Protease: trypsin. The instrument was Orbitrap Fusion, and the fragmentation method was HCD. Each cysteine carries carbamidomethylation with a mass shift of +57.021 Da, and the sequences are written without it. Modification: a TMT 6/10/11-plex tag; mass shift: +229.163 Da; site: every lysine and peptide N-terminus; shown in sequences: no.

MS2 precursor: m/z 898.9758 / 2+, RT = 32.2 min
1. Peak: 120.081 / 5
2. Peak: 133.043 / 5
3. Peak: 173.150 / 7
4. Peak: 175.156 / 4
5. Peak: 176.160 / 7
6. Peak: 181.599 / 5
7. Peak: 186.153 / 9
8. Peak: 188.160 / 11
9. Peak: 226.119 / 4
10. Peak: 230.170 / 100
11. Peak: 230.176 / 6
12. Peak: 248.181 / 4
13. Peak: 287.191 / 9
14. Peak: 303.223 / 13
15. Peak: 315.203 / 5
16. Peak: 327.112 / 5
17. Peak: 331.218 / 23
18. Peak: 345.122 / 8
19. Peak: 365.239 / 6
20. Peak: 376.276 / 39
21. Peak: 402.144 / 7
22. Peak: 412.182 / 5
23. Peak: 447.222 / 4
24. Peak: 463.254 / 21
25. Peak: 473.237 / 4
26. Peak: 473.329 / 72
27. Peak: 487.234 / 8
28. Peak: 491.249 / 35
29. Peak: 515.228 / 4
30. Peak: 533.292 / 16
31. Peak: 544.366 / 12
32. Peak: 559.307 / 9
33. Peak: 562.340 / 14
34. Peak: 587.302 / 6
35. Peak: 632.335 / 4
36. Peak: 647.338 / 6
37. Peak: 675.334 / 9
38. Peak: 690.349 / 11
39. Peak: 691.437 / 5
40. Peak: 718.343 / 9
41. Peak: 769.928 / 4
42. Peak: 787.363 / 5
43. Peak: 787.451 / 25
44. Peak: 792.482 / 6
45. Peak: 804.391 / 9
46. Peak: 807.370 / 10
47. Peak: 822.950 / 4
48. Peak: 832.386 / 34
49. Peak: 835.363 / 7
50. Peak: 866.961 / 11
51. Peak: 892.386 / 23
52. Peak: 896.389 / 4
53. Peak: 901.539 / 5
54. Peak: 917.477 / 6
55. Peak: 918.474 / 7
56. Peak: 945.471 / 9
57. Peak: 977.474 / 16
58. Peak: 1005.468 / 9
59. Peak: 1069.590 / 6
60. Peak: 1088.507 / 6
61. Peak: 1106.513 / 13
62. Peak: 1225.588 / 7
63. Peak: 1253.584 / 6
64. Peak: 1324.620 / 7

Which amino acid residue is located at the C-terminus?
K, that is, lysine.

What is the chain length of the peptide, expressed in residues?
12 residues in total.

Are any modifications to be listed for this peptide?
No modifications to list.

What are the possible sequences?
TCPSCGITFAPK (99%)

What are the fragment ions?
120.081 [imm. F], 133.043 [imm. C(cam)], 230.170 [intact tag], 303.223 [a1], 327.112 [internal CPS-H2O], 331.218 [b1], 345.122 [internal CPS], 376.276 [y1], 402.144 [internal PSCG], 463.254 [a2], 473.237 [b2-H2O], 473.329 [y2], 491.249 [b2], 515.228 [internal PSCGI], 544.366 [y3], 647.338 [a4], 675.334 [b4], 691.437 [y4], 792.482 [y5], 807.370 [a5], 835.363 [b5], 892.386 [b6], 977.474 [a7], 1005.468 [b7], 1088.507 [b8-H2O], 1106.513 [b8], 1225.588 [a9], 1253.584 [b9], 1324.620 [b10]